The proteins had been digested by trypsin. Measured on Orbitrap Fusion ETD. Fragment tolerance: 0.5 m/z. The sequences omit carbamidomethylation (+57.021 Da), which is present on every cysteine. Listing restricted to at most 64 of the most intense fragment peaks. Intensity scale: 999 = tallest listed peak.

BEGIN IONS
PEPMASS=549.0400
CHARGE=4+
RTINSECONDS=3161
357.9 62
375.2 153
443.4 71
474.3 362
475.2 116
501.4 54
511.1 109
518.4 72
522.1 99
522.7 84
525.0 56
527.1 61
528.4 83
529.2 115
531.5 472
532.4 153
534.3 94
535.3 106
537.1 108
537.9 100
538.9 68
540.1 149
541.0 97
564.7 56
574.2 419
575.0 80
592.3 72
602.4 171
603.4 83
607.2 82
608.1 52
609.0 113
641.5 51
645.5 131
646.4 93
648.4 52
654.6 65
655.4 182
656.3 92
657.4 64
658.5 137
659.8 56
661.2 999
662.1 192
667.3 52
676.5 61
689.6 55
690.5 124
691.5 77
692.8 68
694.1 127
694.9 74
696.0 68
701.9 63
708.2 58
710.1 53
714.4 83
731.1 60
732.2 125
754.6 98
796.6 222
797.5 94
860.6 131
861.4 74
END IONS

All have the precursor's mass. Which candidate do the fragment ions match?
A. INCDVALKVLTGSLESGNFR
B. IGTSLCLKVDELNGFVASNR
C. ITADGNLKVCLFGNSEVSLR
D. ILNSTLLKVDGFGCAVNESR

The answer is C. Matches among the b and y ions: 7 for A, 7 for B, 13 for C and 4 for D.

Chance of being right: 0.99
Fragment assignments: y3 = 375.2, y4 = 474.3, y4 iso1 = 475.2, b10++ = 537.1, y11++ = 641.5, y6 = 690.5, b16++ = 860.6